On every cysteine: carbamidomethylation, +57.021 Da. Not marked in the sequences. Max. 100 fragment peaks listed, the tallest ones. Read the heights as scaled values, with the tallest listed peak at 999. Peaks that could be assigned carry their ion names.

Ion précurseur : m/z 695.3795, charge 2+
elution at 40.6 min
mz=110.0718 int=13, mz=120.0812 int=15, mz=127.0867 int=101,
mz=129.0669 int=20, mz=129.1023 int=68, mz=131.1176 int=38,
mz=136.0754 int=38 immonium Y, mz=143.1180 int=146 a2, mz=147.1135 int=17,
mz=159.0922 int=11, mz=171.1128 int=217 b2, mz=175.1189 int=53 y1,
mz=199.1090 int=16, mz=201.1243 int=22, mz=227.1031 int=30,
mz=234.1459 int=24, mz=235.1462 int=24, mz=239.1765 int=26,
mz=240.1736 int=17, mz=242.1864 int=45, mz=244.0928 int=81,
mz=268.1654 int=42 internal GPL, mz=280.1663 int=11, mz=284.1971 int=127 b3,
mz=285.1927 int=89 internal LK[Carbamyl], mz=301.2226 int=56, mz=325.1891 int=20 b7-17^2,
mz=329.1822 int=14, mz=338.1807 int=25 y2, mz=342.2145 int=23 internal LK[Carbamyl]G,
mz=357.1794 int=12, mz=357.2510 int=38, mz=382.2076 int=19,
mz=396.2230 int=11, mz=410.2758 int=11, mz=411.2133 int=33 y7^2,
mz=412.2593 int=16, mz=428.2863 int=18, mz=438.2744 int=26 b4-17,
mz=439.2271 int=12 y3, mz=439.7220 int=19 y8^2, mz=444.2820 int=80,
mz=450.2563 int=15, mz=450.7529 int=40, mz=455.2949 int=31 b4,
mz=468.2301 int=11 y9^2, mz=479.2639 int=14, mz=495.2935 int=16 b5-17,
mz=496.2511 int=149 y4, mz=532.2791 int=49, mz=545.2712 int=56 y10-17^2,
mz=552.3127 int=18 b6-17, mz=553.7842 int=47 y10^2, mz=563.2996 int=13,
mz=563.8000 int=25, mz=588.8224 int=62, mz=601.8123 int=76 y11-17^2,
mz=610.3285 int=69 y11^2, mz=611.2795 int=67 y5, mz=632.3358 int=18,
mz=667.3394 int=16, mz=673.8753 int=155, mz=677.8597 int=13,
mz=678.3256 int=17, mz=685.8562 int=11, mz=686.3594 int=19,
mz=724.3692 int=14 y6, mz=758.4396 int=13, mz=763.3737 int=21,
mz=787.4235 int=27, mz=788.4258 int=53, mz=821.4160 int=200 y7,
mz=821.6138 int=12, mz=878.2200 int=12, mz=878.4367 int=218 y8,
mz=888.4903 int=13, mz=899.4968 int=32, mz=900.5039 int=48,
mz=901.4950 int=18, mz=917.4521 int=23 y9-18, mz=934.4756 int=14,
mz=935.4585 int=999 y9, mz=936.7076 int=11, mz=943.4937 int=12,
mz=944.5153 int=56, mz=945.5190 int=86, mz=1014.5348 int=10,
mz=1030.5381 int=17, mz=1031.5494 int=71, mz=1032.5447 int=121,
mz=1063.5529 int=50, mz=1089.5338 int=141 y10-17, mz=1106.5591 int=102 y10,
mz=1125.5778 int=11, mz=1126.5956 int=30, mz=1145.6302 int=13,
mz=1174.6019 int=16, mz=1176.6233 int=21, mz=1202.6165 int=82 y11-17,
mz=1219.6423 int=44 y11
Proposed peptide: AVLK[Carbamyl]GGPLDGTYR
Assignment confidence: highly likely, 90%
Modified residues: carbamylation on K4 | Calculated mass: 1388.7412 Da | Precursor mass error: +2.3 ppm | Share of listed intensity explained: 61% | Bond coverage: 11 of 12 | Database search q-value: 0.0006 | Protein: Carbonic anhydrase 2 (CA2, P00918) | Observed mass: 1388.744 Da

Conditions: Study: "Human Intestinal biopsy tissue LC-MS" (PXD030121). Material from Homo sapiens was analysed. Conditions of this sample: material: colon biopsy tissue; clinical group: severe ulcerative colitis; treatment: none (no infliximab history). Peptides were produced with trypsin as the protease. For these measurements the instrument was Orbitrap Exploris 480 and fragmentation was done by HCD.